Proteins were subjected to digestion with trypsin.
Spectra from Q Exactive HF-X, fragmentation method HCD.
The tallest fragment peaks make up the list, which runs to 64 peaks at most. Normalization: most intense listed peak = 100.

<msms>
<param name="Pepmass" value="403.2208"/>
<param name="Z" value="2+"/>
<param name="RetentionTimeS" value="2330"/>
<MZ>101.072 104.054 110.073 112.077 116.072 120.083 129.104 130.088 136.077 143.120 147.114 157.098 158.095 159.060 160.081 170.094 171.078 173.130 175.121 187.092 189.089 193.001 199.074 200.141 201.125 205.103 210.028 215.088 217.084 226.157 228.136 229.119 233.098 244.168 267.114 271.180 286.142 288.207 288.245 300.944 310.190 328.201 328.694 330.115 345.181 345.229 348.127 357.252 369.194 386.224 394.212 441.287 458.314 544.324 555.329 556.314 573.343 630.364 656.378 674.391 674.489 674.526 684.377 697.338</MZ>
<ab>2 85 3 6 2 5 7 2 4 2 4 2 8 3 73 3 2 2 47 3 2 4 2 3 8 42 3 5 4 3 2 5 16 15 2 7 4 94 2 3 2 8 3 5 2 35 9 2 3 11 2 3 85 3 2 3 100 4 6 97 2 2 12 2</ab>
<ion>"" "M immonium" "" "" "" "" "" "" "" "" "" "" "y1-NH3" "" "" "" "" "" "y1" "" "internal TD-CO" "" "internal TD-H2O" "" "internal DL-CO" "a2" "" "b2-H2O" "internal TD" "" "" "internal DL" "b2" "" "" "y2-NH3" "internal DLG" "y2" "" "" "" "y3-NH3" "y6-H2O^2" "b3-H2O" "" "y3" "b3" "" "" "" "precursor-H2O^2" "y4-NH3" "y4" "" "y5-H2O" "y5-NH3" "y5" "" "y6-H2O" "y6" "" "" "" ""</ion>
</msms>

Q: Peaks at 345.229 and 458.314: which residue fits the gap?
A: A gap of 113.085 fits leucine or isoleucine (L/I), residue mass 113.084.

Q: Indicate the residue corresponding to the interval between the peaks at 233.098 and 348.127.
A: The gap amounts to 115.029; the matching residue is aspartate (D) at residue mass 115.027.

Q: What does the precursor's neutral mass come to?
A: With 1.00728 as the proton mass, (m/z − 1.00728) × 2 = 804.427 Da.

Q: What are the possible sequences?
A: MTDLGIR (99%)

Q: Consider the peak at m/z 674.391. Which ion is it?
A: The ion y6 gives the peak at m/z 674.391; it corresponds to the last 6 residues (TDLGIR), charge 1+.